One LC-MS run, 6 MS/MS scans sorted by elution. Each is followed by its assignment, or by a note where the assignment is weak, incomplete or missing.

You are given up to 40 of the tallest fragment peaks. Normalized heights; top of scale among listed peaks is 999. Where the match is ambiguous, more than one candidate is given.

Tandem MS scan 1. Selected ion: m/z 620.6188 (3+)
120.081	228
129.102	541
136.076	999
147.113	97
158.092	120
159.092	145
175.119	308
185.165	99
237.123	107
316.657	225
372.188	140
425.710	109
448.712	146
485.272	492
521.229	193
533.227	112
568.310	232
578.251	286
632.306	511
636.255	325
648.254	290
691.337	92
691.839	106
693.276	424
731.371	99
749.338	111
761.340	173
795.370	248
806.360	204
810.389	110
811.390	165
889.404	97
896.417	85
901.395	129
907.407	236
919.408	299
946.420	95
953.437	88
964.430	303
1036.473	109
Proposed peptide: KGADIM(+15.99)YTGTLD(+57.02)C(+57.02)WR 75%
Fragment matches:
ion	m/z
immonium Y	136.08
b6	632.31
b5	485.27
y4	693.28
y1	175.12
y7	964.43
b7	795.37
y6	907.41
b6-CH4SO	568.31
b3-H2O^2+	120.08
b6^2+	316.66
y5	806.36
y3	521.23
b8^2+	448.71
immonium W	159.09
b4	372.19
y1-NH3	158.09
b10-H2O	1036.47
b7-CH4SO	731.37
y6-H2O	889.40
y7-H2O	946.42
b9	953.44
b8	896.42

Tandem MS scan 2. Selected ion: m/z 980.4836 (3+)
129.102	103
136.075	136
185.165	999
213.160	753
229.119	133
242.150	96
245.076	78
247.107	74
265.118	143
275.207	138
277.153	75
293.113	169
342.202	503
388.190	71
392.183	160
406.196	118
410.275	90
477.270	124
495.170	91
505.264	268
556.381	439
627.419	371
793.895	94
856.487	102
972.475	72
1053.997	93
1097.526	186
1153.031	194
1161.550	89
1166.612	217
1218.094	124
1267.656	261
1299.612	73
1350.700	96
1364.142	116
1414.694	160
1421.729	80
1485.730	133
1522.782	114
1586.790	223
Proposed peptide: IVEYLQSYDEITAM(+15.99)TGD(-18.01)GVNDAPALKK 80%
Fragment matches:
ion	m/z
a2	185.17
b2	213.16
b3	342.20
y5	556.38
y6	627.42
b4	505.26
y13	1267.66
y16	1586.79
y12	1166.61
y22-NH3^2+	1153.03
y21^2+	1097.53
int. EY	293.11
y14	1414.69
int. VEY	392.18
int. EY-CO	265.12
y2	275.21
immonium Y	136.08
int. VE	229.12
y15	1485.73
a4	477.27
y23^2+	1218.09
int. EYL	406.20
y25^2+	1364.14
y16-CH4SO	1522.78
y1-H2O	129.10
y8	856.49
y14-CH4SO	1350.70
int. LQ	242.15
y16^2+	793.90
y20^2+	1054.00
int. SYDE	495.17
int. PALK	410.28
y22^2+	1161.55
y15-CH4SO	1421.73
int. DE	245.08
int. YL	277.15
y24^2+	1299.61
y19^2+	972.48

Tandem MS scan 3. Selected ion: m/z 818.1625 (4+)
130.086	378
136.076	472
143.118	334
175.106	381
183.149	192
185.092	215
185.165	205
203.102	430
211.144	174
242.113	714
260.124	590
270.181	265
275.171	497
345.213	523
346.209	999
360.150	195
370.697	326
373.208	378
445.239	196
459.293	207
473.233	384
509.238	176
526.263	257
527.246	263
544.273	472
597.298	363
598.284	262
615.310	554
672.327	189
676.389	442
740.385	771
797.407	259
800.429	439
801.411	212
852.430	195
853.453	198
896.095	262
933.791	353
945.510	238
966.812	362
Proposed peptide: unassigned

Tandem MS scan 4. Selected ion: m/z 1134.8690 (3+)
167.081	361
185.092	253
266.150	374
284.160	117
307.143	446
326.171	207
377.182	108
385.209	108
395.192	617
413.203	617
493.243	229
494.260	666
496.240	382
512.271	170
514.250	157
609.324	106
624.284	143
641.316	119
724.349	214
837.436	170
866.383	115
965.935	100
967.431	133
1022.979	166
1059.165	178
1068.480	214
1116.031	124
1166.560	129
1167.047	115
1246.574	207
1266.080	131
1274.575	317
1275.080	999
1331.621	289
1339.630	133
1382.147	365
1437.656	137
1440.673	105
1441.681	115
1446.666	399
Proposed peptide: (+27.99)-SLPSVETLGC(+57.02)TSVIC(+57.02)SDKTGTLTTNQMSVC(+57.02)K 40%
Fragment matches:
ion	m/z
b5-H2O	494.26
b4-H2O	395.19
b4	413.20
y2	307.14
b27-H2O^2+	1446.67
int. PSV-H2O	266.15
int. PS-H2O	167.08
y23^2+	1274.58
int. PS	185.09
y4	493.24
b7-H2O	724.35
y9	1068.48
b3	326.17
b8-H2O	837.44
b5	512.27
int. PSVET	514.25
y5	624.28
y26-NH3^2+	1437.66
y12	1339.63
y8	967.43
b6	641.32
int. PSV	284.16
y7	866.38
y13 13C	1441.68
a4	385.21
y13	1440.67
y17^2+	965.94

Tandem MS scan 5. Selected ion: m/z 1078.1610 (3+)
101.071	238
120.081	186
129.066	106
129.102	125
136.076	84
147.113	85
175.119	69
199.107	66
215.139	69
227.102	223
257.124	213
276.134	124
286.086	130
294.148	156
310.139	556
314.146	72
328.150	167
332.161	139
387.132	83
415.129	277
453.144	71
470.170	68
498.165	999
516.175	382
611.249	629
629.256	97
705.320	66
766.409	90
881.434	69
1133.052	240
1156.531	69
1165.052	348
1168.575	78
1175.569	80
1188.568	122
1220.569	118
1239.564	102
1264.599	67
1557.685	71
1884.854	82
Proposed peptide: (+27.99)-C(+57.02)PETLFQPSFIGMESAGIHETTYNSIM(+15.99)K 40%
Fragment matches:
ion	m/z
b4-H2O	498.17
b5-H2O	611.25
int. PET-H2O	310.14
b4	516.18
y21^2+	1165.05
b3	415.13
y21-CH4SO^2+	1133.05
immonium Q	101.07
int. PE	227.10
immonium F	120.08
int. PET	328.15
y2	294.15
int. PSF	332.16
b2	286.09
y1-H2O	129.10
int. FQ	276.13
y22-NH3^2+	1220.57
int. AG	129.07
y10	1239.56
b5	629.26
y1	147.11
immonium Y	136.08
a3	387.13
y17	1884.85
y10-CH4SO	1175.57
int. TL	215.14
y21-NH3^2+	1156.53
int. PE-CO	199.11

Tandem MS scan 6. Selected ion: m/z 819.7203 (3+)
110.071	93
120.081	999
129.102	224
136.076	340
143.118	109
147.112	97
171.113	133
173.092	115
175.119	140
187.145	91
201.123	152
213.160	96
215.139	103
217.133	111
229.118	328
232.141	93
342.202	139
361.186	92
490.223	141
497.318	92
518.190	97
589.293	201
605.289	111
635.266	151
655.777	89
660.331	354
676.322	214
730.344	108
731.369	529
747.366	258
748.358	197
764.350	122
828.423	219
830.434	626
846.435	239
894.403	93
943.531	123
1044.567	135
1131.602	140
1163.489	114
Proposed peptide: TASEM(+31.99)VLADDNFSTIVAAVEEGR 85%
Share of listed intensity explained: 62% | Cleavages seen: 13 of 22
Fragment matches:
ion	m/z
immonium F	120.08
y8	830.43
y7	731.37
y6	660.33
int. VE	229.12
y5	589.29
int. VE-CO	201.12
y4	490.22
y1	175.12
y11	1131.60
y10	1044.57
int. VA	171.11
y9	943.53
b7	764.35
b2	173.09
int. VA-CO	143.12
int. TI	215.14
int. VL	213.16
y2	232.14
y3	361.19
int. TI-CO	187.15

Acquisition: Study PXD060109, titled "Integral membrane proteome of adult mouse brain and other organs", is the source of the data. Material from Mus musculus was analysed. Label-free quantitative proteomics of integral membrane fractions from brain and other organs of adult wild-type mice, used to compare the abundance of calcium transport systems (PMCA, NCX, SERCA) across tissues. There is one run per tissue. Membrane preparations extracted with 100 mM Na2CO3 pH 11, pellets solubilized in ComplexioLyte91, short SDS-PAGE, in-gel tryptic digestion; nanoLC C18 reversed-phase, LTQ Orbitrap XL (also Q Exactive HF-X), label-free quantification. Sample details: genotype: wild type; material: skeletal muscle; extract: integral membrane fraction (carbonate-extracted); time: adult. Proteins were digested with trypsin.